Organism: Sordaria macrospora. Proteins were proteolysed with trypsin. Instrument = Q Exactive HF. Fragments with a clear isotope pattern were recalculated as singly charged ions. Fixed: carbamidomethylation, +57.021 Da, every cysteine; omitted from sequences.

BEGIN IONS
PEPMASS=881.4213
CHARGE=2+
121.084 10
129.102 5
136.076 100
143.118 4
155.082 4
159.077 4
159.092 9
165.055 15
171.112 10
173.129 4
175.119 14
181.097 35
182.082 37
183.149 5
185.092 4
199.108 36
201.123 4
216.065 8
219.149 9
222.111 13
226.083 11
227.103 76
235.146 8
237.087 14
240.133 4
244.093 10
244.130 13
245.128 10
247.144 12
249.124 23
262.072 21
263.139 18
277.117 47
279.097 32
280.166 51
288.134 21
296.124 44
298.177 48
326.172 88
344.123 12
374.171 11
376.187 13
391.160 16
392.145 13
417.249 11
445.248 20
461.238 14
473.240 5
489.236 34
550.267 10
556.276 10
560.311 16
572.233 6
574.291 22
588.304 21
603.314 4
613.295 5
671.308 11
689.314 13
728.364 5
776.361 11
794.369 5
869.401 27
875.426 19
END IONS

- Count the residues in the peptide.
  It has 15 residues.

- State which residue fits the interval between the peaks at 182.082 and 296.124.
  The spacing of 114.042 matches asparagine (N), whose residue mass is 114.043.

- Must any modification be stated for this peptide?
  Negative.

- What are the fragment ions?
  {"182.082": "y1", "296.124": "y2", "572.233": "y4", "671.308": "y5", "869.401": "y7", "159.077": "b2", "794.369": "b7", "279.097": "y2-NH3", "288.134": "b3-H2O", "613.295": "b6-H2O", "776.361": "b7-H2O", "875.426": "b8-H2O", "280.166": "VPT-H2O internal", "298.177": "VPT internal", "326.172": "PEV internal", "374.171": "FPE internal", "376.187": "VFE internal", "391.160": "FEN internal", "445.248": "PTVF internal", "461.238": "YVPT internal", "473.240": "FPEV internal", "489.236": "PEVY internal", "574.291": "PTVFE internal", "588.304": "PEVYV internal", "136.076": "imm(Y)"}

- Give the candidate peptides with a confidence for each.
  GTFPEVYVPTVFENY
Confidence in the match: 0.99

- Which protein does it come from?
  RHO1 protein (SMACR_06239, A0A8S8ZPP4), residues 29 to 43.

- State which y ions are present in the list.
  y1, y2, y4, y5 and y7.

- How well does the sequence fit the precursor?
  The m/z calculates to 881.4222, so the error is -1.0 ppm.